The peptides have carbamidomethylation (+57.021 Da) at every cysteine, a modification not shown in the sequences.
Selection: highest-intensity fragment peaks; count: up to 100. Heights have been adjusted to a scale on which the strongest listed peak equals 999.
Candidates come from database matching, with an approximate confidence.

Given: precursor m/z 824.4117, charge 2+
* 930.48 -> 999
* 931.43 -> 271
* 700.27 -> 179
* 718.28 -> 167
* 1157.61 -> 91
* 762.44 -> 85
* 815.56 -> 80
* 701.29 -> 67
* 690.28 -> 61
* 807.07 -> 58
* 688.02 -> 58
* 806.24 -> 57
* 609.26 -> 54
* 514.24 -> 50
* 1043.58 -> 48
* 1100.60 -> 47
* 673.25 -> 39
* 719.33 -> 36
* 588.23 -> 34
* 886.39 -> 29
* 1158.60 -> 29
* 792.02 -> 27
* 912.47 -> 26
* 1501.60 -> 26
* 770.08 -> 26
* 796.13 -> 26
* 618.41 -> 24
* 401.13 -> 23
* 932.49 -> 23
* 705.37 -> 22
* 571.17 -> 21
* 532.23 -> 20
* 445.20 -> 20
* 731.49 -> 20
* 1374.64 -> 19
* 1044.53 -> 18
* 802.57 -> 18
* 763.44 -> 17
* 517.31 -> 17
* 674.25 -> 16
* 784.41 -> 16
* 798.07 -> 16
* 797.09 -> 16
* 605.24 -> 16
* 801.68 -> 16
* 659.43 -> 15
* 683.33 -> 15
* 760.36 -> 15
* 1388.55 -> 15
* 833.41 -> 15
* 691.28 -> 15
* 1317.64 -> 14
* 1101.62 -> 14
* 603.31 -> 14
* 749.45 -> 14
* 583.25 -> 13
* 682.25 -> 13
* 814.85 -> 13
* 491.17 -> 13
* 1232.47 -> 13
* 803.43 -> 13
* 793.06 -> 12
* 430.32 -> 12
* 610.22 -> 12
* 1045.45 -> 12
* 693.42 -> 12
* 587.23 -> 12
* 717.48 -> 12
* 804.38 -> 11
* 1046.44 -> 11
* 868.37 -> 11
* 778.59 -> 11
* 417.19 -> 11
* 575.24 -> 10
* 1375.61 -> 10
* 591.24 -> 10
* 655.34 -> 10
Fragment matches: 618.41 (y6); 705.37 (y7 +S); 762.44 (y8 +G); 930.48 (y10 +PA); 1043.58 (y11 +L); 796.13 (y16(2+)); 718.28 (b7); 886.39 (b9 +PA); 1501.60 (b16); 912.47 (y10-H2O); 401.13 (b5-H2O); 700.27 (b7-H2O); 690.28 (a7); 719.33 (b7 iso1); 763.44 (y8 iso1); 931.43 (y10 iso1); 1044.53 (y11 iso1)
Top candidate: GSCGGWLPAGSTSGLLK
Assignment confidence: 99%
Also possible: none close
Mods: only the fixed ones
Chemical formula: C71H114N20O23S
Error: +0.1 ppm
Explained intensity: 60%
Cleavages seen: 7 of 16
Measured neutral mass: 1646.809 Da
Termini: one end was not made by the enzyme

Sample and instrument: Instrument: Orbitrap Fusion ETD; fragmentation: CID. Fragment tolerance: 0.5 m/z. These are synthetic peptides, not a digest.